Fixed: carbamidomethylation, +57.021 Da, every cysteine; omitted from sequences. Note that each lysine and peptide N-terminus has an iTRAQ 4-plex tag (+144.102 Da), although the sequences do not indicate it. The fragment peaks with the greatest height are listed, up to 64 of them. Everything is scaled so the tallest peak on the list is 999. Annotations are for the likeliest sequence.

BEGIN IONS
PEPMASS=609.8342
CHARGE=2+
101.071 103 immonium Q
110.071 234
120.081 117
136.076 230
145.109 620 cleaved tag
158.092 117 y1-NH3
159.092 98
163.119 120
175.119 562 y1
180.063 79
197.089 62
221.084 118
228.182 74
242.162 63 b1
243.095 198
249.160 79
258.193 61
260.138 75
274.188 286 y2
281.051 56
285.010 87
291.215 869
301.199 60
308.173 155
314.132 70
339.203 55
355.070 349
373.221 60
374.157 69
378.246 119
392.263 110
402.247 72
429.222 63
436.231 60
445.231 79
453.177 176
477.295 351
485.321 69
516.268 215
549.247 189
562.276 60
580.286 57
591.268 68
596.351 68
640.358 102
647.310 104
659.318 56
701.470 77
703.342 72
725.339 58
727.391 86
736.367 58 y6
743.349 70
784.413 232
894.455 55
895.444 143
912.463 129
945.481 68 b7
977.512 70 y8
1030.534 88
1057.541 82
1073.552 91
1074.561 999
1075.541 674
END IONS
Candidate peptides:
  PIQTMTEVR - uncertain, 60%
  anything else - uncertain, 40%
Neutral mass: 1217.654 Da

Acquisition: Sample from Mus musculus. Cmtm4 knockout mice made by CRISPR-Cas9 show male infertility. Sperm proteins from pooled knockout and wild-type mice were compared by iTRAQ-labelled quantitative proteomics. Sample conditions: material: sperm; itraq mix: Cmtm4 knockout and wild type. Digestion of the proteins employed trypsin. Which instrument? Q Exactive.